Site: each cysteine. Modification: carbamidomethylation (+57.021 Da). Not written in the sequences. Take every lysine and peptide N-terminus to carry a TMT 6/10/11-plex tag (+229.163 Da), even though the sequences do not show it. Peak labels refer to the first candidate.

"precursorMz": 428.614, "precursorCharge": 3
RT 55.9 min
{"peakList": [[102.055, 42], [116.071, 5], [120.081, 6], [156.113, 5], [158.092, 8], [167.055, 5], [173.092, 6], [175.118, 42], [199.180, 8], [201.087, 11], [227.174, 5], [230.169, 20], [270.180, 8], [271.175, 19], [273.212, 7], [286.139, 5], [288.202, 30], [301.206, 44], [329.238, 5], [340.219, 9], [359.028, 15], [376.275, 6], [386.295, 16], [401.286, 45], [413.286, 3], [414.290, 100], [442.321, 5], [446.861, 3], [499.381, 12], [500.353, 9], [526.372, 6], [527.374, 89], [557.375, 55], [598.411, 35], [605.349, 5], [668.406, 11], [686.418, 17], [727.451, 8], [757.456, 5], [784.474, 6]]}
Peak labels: b2+ = 414.290, b3+ = 527.374, y5+ = 557.375, y3+ = 401.286, b1+ = 301.206, imm. E = 102.055, y1+ = 175.118, b4+ = 598.411, y2+ = 288.202, whole tag = 230.169, y2-NH3+ = 271.175, y6+ = 686.418, a2+ = 386.295, a3+ = 499.381, y6-H2O+ = 668.406, int(AE) = 201.087, y4+ = 500.353, int(GVI) = 270.180, int(LL-CO) = 199.180, y1-NH3+ = 158.092, b5+ = 727.451, a1+ = 273.212, b6+ = 784.474, int(AE-CO) = 173.092, int(EGV) = 286.139, int(LL) = 227.174, y7+ = 757.456
Leading candidate: ALLAEGVILR
Probability: 99%
Elemental formula: C56[13C]4H107N14[15N]O15; Share of listed intensity explained: 90%; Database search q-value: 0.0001; Observed mass: 1282.820 Da

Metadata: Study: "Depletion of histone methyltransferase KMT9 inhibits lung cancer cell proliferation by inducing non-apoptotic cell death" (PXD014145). Origin (species): Homo sapiens. Sample details: strain: A549; material: cells; time: 3 days after transfection; medium: DMEM with 10% fetal calf serum; mixed conditions: siControl and siKMT9alpha knock-down, 4 replicates each. Enzymatic digestion was performed using trypsin. The instrument in this experiment was Q Exactive; ions were fragmented by HCD.